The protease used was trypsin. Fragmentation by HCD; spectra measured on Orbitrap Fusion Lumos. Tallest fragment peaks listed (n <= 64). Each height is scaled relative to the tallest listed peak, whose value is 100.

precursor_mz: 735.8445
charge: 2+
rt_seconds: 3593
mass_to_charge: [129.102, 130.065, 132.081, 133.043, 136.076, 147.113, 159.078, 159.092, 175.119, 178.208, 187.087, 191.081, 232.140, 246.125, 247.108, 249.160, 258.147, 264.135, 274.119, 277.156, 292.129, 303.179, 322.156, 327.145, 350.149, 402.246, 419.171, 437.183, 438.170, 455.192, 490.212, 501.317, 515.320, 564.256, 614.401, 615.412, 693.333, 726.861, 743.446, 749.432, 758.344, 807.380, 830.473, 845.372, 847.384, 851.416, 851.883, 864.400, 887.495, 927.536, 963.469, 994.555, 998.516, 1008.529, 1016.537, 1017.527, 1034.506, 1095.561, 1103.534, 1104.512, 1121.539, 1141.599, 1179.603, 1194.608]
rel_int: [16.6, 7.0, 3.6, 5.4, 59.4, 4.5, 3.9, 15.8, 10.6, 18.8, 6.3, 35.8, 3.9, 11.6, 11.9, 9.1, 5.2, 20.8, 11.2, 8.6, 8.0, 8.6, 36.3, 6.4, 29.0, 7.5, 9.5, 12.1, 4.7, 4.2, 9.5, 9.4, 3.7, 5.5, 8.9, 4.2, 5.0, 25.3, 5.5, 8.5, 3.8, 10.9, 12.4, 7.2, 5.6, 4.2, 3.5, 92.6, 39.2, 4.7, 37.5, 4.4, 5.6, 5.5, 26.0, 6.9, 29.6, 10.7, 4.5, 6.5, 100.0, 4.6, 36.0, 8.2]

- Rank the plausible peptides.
  YWSAVGNC(cam)SSALR
Est. probability: 99%

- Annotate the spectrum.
  m/z 133.043: immonium C(cam)
m/z 136.076: immonium Y
m/z 159.078: internal SA
m/z 159.092: immonium W
m/z 175.119: y1+
m/z 246.125: internal WS-CO
m/z 258.147: internal SAV
m/z 274.119: internal WS
m/z 322.156: a2+
m/z 350.149: b2+
m/z 419.171: b3-H2O+
m/z 437.183: b3+
m/z 490.212: b4-H2O+
m/z 693.333: y6+
m/z 807.380: y7+
m/z 864.400: y8+
m/z 963.469: y9+
m/z 1034.506: y10+
m/z 1103.534: y11-H2O+
m/z 1104.512: y11-NH3+
m/z 1121.539: y11+
Apparently also in the isolation window: QYYEGSEIVVAGR [z=2] - y2+ 232.140, b2+ 292.129, y3+ 303.179, y4+ 402.246, b3+ 455.192, y5+ 501.317, y6+ 614.401, y7+ 743.446, y8+ 830.473, y9+ 887.495, y10+ 1016.537, y11+ 1179.603